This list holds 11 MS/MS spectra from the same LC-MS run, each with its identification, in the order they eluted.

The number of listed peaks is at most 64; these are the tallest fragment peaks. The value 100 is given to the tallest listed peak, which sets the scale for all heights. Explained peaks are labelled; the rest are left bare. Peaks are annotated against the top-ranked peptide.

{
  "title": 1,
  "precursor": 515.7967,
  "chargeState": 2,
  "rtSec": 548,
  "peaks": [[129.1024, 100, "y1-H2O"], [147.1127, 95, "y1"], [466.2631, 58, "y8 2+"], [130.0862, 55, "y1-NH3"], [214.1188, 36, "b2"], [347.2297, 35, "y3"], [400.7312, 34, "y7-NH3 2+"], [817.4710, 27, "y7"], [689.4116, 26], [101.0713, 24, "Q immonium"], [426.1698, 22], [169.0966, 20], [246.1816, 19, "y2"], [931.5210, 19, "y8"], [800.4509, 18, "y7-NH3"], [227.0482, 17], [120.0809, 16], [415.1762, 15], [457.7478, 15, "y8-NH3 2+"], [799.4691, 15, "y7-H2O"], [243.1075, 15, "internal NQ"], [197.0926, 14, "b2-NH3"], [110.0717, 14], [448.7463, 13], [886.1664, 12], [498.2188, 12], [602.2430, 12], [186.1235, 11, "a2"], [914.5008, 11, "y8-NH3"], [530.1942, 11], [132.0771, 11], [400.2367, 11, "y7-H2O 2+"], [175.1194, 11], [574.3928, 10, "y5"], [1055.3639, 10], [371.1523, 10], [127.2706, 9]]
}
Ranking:
#1 VNQDKVTVK | 0.99
Modified residues: none; Mass error: -2.9 ppm; Matched intensity: 72%; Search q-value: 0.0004; Taxon: Salmo salar

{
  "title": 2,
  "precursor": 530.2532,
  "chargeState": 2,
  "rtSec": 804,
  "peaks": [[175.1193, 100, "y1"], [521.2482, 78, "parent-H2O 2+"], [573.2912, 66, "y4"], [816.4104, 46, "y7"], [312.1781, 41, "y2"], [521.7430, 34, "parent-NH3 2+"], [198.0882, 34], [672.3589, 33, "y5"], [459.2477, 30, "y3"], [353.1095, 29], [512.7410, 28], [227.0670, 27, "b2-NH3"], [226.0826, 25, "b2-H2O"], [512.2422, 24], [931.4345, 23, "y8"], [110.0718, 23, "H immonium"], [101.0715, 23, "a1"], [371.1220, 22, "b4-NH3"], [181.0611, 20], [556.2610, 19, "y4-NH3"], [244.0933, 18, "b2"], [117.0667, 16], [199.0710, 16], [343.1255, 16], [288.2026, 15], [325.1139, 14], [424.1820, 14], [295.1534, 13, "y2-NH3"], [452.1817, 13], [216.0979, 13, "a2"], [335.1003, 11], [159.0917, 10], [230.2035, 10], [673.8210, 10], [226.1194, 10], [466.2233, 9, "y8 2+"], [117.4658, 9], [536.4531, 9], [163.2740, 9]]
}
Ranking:
#1 QDGSVNFHR | 0.99
Modified residues: none; Mass error: +2.3 ppm; Matched intensity: 67%; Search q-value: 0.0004

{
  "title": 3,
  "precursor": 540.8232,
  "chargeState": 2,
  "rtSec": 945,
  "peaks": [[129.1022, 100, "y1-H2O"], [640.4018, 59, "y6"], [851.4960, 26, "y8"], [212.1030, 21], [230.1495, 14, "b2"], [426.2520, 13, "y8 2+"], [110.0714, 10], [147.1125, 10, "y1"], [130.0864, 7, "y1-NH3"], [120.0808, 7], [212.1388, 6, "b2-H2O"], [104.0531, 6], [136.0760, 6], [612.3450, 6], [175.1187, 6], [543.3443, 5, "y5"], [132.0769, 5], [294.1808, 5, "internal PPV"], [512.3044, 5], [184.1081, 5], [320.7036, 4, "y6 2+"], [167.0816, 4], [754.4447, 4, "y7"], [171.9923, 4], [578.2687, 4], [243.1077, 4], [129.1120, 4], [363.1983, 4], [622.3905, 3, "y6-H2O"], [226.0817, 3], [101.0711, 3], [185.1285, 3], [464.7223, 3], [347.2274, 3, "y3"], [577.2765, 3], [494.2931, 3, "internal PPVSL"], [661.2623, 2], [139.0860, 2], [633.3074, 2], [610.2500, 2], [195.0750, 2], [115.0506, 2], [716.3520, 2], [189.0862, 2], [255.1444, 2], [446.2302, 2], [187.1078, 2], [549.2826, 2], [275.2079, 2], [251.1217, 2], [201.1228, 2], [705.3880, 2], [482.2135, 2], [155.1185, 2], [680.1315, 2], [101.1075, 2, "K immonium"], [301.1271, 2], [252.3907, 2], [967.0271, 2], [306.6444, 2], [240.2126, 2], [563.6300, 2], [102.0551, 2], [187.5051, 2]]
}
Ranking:
#1 TKPNPPVSLK | 0.99
Modified residues: none; Mass error: -1.9 ppm; Matched intensity: 61%; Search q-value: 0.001; Taxon: Salmo salar

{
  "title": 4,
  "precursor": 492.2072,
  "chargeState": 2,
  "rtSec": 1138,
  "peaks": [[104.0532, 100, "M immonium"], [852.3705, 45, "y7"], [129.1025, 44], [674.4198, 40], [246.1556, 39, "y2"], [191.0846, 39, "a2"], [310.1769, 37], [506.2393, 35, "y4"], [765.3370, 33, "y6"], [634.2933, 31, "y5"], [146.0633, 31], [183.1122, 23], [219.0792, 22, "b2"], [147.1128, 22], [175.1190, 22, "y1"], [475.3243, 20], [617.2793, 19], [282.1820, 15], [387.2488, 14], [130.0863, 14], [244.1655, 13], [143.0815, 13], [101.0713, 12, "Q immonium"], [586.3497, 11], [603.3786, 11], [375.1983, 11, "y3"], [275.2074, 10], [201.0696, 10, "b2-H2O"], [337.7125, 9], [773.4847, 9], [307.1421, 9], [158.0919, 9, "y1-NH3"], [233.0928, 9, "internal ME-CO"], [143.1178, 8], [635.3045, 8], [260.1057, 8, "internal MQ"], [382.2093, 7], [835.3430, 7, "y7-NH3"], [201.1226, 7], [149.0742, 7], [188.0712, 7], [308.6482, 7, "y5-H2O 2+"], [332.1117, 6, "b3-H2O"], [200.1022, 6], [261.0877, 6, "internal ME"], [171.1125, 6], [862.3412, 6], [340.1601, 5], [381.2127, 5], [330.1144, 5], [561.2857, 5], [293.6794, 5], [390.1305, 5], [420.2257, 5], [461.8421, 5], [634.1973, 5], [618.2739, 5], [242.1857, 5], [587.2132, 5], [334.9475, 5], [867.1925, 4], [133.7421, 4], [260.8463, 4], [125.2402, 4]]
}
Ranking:
#1 MSMQMEAR | 0.99
Modified residues: none; Mass error: -3.7 ppm; Matched intensity: 47%; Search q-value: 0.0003

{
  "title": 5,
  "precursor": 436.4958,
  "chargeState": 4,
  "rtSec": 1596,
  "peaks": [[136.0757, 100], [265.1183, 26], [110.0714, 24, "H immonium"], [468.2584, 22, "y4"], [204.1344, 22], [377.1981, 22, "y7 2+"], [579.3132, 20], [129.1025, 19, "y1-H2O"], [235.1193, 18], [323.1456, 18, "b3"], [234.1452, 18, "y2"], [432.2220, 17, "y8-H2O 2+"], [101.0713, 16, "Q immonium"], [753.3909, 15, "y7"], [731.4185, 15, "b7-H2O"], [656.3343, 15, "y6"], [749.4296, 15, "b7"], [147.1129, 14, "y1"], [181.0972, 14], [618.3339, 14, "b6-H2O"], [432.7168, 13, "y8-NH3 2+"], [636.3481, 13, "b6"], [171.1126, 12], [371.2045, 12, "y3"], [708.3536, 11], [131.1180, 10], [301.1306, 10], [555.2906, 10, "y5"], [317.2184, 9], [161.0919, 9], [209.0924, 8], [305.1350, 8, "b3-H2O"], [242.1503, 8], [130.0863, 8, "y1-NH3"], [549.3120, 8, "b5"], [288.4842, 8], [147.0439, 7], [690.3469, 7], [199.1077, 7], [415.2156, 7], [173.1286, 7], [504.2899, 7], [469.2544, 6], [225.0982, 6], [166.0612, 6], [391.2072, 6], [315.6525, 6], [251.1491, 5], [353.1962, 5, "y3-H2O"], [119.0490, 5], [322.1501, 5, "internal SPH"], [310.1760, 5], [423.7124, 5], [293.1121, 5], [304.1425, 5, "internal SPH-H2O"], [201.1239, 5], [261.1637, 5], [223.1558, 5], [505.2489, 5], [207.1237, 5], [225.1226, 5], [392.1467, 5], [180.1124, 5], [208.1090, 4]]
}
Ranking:
#1 GQHILSLIQPTSPHSK | 0.99
Modified residues: none; Mass error: +3.8 ppm; Matched intensity: 44%; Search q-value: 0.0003

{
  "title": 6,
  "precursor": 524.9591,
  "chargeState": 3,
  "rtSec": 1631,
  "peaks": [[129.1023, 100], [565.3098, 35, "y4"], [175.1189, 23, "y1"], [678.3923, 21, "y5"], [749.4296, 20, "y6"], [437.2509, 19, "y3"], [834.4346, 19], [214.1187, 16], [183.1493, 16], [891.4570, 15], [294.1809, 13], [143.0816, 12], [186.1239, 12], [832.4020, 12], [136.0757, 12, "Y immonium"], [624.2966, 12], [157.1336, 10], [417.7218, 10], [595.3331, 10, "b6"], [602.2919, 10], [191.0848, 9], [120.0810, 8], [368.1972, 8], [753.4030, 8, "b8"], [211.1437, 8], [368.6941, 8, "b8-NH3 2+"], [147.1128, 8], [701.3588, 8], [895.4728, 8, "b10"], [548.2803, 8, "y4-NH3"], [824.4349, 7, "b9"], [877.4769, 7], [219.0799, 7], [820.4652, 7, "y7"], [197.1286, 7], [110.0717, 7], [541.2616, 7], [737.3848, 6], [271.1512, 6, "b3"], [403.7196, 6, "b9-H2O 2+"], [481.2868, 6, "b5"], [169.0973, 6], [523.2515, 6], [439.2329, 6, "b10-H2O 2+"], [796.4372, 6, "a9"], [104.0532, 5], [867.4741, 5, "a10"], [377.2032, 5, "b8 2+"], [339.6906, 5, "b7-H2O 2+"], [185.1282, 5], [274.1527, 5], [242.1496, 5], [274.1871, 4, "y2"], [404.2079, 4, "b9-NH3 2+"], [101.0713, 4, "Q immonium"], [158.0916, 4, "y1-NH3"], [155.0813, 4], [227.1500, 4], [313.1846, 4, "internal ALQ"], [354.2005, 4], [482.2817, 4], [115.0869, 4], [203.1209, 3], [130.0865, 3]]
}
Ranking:
#1 GGRPLNTGAALQYVR | 0.99
Modified residues: none; Mass error: +1.4 ppm; Matched intensity: 38%; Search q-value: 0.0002

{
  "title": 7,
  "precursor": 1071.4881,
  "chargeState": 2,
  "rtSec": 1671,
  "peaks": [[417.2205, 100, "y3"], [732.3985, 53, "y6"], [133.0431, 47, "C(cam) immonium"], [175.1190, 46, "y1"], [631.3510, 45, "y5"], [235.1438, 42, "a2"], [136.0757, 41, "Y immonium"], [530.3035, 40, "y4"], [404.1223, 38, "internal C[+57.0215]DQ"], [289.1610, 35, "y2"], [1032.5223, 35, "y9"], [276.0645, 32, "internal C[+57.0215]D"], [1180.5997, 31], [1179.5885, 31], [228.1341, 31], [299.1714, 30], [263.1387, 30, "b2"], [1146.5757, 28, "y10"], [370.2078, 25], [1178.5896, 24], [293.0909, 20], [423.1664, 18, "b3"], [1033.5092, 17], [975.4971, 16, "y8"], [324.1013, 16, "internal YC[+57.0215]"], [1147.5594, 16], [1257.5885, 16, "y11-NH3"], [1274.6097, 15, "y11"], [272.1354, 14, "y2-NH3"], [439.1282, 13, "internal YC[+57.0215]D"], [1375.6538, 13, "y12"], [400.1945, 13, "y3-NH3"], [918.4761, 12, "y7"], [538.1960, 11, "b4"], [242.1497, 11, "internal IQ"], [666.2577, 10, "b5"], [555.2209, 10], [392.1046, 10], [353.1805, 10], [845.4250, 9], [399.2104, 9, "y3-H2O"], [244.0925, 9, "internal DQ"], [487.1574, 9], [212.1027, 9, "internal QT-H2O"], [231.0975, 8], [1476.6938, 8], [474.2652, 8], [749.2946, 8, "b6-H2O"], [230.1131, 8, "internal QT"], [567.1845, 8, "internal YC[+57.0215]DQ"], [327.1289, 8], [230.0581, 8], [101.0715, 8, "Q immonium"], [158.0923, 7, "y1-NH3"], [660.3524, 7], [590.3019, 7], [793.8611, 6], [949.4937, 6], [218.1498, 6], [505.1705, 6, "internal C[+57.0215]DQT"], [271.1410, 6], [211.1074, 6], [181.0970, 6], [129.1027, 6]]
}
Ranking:
#1 VYC[+57.0215]DQTTQNGGWTTIQNR | 0.99
Modified residues: carbamidomethylation on C3; Mass error: +0.9 ppm; Matched intensity: 70%; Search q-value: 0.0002; Taxon: Salmo salar

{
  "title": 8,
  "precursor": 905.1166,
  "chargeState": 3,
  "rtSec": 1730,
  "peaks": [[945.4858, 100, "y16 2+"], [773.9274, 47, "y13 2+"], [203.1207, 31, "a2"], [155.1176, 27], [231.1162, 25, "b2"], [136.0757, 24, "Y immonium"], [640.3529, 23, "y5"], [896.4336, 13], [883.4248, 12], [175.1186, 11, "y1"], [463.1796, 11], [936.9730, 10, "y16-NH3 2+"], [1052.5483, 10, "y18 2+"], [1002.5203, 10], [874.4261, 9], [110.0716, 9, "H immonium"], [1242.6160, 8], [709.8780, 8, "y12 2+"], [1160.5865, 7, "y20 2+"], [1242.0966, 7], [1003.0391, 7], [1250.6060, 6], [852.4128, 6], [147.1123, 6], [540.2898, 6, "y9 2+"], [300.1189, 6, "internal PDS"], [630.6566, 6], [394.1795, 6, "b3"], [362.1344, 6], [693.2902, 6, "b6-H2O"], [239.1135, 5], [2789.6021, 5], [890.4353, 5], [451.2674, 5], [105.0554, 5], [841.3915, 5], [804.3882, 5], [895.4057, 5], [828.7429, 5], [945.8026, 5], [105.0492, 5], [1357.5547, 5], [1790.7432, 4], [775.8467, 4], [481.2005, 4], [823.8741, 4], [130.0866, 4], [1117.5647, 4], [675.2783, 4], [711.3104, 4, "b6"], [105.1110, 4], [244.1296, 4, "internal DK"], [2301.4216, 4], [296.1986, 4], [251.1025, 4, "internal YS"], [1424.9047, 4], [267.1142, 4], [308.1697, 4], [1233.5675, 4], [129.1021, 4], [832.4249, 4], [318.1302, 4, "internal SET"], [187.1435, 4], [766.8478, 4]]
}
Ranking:
#1 VMYSETIPMDKPIEARPDSHIQR | 0.90
Modified residues: none; Mass error: -3.1 ppm; Matched intensity: 56%; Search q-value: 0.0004; Taxon: Salmo salar

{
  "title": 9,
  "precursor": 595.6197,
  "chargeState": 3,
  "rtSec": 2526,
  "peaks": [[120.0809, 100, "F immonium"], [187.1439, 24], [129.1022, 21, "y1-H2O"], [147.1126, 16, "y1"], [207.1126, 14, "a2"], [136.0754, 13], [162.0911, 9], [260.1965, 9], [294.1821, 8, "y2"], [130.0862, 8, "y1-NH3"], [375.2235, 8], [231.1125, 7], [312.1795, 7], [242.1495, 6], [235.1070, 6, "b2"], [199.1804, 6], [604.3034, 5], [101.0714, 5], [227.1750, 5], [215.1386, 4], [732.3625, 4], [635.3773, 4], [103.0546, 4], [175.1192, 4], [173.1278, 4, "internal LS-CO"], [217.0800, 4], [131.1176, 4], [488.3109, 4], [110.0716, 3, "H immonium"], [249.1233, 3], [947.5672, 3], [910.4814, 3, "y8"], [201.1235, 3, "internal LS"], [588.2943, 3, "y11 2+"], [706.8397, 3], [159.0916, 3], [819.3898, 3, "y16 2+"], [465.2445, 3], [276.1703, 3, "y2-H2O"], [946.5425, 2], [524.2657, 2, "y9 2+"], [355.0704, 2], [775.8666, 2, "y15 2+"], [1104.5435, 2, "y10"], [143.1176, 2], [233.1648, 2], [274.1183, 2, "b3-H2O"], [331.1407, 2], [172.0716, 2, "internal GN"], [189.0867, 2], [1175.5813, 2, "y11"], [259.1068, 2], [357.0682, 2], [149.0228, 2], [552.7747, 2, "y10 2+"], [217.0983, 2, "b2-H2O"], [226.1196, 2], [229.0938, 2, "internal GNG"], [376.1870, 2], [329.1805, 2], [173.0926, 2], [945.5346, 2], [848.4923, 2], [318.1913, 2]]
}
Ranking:
#1 FSGNGFAGHDMGLSIFK | 0.99
Modified residues: none; Mass error: +1.2 ppm; Matched intensity: 54%; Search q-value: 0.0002; Taxon: Salmo salar

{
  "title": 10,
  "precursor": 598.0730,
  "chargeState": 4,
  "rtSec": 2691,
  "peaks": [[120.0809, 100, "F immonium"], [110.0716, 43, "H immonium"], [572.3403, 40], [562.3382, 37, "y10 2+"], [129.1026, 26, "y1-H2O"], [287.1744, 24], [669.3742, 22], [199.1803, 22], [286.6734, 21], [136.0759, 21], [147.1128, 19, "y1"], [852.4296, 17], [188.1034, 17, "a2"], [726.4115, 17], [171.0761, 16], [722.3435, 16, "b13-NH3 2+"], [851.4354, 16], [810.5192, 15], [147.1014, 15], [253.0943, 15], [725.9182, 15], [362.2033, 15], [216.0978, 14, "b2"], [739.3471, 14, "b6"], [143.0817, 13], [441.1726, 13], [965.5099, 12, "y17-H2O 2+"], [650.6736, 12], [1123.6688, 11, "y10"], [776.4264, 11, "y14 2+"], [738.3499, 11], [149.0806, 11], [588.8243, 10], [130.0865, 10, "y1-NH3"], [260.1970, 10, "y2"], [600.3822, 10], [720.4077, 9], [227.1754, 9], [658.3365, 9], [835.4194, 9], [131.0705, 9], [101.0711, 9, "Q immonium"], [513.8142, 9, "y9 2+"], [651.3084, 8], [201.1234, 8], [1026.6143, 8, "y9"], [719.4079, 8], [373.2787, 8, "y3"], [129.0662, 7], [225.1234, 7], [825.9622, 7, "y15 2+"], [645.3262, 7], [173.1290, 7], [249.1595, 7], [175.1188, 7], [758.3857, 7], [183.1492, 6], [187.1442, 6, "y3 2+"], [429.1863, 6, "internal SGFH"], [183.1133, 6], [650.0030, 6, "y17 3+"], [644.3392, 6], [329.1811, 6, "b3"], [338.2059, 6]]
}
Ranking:
#1 NTLIC[+57.0215]HVSGFHPPDISIQLLK | 0.99
Modified residues: carbamidomethylation on C5; Mass error: +0.2 ppm; Matched intensity: 44%; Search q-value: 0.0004

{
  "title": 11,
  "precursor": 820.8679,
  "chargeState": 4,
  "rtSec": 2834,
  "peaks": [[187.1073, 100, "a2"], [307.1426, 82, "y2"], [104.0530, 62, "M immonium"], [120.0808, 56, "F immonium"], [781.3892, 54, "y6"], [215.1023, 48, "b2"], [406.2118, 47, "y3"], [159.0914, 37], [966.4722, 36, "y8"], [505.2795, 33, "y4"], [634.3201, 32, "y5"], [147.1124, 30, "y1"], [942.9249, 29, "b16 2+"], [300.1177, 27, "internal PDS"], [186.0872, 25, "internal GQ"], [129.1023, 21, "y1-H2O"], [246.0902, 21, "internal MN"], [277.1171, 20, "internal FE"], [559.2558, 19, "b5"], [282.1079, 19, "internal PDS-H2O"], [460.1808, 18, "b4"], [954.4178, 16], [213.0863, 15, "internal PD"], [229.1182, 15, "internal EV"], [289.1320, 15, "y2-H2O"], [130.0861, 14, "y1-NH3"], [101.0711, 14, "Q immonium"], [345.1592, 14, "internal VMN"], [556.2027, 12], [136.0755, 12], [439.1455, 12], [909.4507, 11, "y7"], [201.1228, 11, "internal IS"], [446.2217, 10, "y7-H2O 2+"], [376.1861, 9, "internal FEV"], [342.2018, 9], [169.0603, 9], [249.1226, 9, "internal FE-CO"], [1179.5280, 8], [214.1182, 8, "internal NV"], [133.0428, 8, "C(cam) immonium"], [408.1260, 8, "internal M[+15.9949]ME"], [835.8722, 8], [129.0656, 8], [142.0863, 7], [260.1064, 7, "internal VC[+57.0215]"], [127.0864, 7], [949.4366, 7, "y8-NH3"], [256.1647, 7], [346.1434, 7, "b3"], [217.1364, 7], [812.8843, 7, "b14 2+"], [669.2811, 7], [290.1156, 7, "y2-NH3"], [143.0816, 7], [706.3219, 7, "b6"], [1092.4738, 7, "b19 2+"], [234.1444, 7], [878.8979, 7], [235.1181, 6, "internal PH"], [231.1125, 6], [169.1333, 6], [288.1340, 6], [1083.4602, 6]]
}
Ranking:
#1 DVMNVFPHISHTVM[+15.9949]MEPDSMGQFEVVC[+57.0215]K | 0.90
#2 DVMNVFPHISHTVMM[+15.9949]EPDSMGQFEVVC[+57.0215]K | 0.10
The site of the modification is ambiguous.
Modified residues: oxidation on M14 and carbamidomethylation on C27; Mass error: -3.2 ppm; Matched intensity: 83%; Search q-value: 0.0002; Taxon: Salmo salar

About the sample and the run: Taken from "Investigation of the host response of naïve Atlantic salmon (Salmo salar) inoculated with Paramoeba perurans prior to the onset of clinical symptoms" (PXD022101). The sample was prepared from Salmo salar. Proteolysis was carried out with trypsin. MS instrument: Q Exactive | fragmentation: HCD.